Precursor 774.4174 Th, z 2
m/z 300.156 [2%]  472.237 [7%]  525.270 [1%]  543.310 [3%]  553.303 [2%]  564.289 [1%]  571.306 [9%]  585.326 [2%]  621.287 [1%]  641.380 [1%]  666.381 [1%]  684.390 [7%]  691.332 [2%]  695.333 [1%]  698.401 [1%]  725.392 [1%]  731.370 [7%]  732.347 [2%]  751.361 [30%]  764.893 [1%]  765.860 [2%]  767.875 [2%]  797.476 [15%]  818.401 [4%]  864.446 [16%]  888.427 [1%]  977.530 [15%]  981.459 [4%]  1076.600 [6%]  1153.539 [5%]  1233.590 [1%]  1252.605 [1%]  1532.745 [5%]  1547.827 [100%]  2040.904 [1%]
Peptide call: VGDK[Lactyl]VLLPEYGGTK (prob. 0.40)
Neutral mass: 1546.820 Da
Matched peaks: 525.270 -> y5, 751.361 -> y7, 864.446 -> y8, 977.530 -> y9, 1076.600 -> y10, 472.237 -> b4, 571.306 -> b5, 684.390 -> b6, 797.476 -> b7, 553.303 -> b5-H2O, 666.381 -> b6-H2O, 543.310 -> a5, 1547.827 -> p

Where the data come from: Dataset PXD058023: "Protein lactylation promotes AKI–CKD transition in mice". The sample material stems from Mus musculus. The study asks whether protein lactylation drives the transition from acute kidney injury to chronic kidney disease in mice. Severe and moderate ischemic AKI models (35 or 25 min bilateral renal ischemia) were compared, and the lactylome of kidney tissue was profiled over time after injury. Recorded for this sample: material: kidney. enzyme=trypsin. Spectra were acquired on timsTOF Pro. Fragment m/z values are singly charged equivalents where a charge could be assigned, and as recorded otherwise.